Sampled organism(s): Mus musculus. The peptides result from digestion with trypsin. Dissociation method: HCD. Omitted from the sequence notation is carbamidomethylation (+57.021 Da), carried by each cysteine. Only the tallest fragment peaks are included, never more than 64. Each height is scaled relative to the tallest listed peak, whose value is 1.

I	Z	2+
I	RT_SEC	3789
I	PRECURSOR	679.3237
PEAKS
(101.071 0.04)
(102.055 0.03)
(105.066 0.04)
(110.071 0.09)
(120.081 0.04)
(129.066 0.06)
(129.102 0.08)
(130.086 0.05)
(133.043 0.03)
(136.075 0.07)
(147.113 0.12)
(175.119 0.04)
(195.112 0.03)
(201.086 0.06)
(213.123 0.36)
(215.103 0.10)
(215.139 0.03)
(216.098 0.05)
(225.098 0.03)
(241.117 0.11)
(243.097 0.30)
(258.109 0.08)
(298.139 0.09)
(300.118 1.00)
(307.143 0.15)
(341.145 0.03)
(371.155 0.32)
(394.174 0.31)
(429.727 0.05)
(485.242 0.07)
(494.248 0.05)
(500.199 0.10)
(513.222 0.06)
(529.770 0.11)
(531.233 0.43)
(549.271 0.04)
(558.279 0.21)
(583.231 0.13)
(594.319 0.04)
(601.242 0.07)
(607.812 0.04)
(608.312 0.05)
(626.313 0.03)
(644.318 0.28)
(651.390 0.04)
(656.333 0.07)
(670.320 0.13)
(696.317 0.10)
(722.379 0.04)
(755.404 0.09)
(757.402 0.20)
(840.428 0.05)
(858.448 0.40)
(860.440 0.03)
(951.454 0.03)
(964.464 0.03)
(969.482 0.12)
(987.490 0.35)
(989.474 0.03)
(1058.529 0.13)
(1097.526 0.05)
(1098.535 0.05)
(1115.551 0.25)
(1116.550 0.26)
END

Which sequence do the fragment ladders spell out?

The 2+ precursor at m/z 679.3237 corresponds to a neutral mass of 1356.633 Da.

Take water plus a proton (19.018) as the start and read the y series from the C-terminus:
y1 147.113: +128.095 = K
y2 307.143: +160.030 = C(+57.02)
y3 394.174: +87.031 = S
y4 531.233: +137.059 = H
y5 644.318: +113.085 = L/I
y6 757.402: +113.084 = L/I
y7 858.448: +101.046 = T
y8 987.490: +129.042 = E
y9 1058.529: +71.039 = A
y10 1115.551: +57.022 = G
Delta (MH+ - last y): 242.09 = a gap that fits N + Q (order open)

Reading from the N-terminal end, the b series starts at a proton (1.007):
b2 243.097: +242.090 = a gap that fits N + Q (order open)
b3 300.118: +57.021 = G
b4 371.155: +71.037 = A
b5 500.199: +129.044 = E
b6 601.242: +101.043 = T
b(n) 964.464: +363.222 = residues left unassigned
Interval from the last b ion to the full peptide (MH+ less H2O): 375.17 = residues left unassigned

These steps get as far as [242.090]GAETLLHSCK, leaving the gaps open. I and L are not distinguished.

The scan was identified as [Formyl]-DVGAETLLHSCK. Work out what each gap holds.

The gap of 242.090 is [Formyl]-DV, calculated 242.090.
Peptide mass: 1356.634 Da (calculated).

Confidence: high, 90%
Peaks accounted for:
101.071,internal GA-CO
102.055,E immonium
110.071,H immonium
129.066,internal GA
129.102,y1-H2O
130.086,y1-NH3
133.043,C(cam) immonium
147.113,y1
201.086,internal AE
215.103,a2
215.139,internal TL
225.098,internal HS
243.097,b2
258.109,internal GAE
300.118,b3
307.143,y2
371.155,b4
394.174,y3
429.727,y7^2
485.242,y8-H2O^2
494.248,y8^2
500.199,b5
513.222,y4-H2O
529.770,y9^2
531.233,y4
549.271,y10-H2O^2
558.279,y10^2
583.231,b6-H2O
601.242,b6
607.812,y11^2
608.312,y11^2+i
626.313,y5-H2O
644.318,y5
670.320,prec-H2O^2
696.317,b7-H2O
757.402,y6
858.448,y7
964.464,b9
969.482,y8-H2O
987.490,y8
1058.529,y9
1115.551,y10
1116.550,y10+i